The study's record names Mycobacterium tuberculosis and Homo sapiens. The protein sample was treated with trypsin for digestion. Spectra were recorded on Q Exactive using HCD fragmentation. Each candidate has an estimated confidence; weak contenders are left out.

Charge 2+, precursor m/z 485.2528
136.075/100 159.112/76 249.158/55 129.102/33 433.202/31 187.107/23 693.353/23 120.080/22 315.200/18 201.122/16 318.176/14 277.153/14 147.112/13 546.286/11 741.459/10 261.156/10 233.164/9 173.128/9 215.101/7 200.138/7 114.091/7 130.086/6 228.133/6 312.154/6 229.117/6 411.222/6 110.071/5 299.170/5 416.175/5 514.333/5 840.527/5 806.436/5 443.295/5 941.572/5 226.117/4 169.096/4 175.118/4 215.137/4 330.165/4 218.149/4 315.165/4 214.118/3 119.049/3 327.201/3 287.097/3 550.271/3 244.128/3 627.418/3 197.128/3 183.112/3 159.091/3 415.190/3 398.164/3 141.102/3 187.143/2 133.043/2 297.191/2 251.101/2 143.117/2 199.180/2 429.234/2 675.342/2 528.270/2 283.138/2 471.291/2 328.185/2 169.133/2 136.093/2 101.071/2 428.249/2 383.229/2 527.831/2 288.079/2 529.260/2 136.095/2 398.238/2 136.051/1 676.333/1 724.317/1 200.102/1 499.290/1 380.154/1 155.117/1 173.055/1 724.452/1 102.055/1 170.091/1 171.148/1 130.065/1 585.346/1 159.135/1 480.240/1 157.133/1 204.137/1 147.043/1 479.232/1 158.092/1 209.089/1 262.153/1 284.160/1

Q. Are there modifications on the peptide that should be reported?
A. Yes. To report: deamidation on N5.

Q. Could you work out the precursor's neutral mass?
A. It is 968.491 Da, since (m/z − 1.00728) × 2 gives that value.

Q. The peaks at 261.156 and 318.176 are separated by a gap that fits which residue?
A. A difference of 57.020 is observed; it matches glycine (G), residue mass 57.021.

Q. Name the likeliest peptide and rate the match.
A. YLFLN[+0.9840]GNK
ID confidence: 99%
Other candidates: none in contention

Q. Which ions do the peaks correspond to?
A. imm F at 120.080 | y1-H2O at 129.102 | y1-NH3 at 130.086 | imm Y at 136.075 | y1 at 147.112 | internal-N[+0.9840]G at 173.055 | internal-LN[+0.9840]-CO at 201.122 | internal-LN[+0.9840] at 229.117 | y2-NH3 at 244.128 | a2 at 249.158 | y2 at 261.156 | b2 at 277.153 | internal-N[+0.9840]GN at 287.097 | y3 at 318.176 | y4-H2O at 415.190 | y4-NH3 at 416.175 | y4 at 433.202 | y5-NH3 at 529.260 | y5 at 546.286 | y6-NH3 at 676.333 | y6 at 693.353 | y7 at 806.436

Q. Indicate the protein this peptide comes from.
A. Leucine-rich alpha-2-glycoprotein (LRG1, P02750, Homo sapiens), residues 240 to 247.

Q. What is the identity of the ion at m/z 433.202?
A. m/z 433.202 corresponds to y4, i.e. the last 4 residues (NGNK), charge 1+.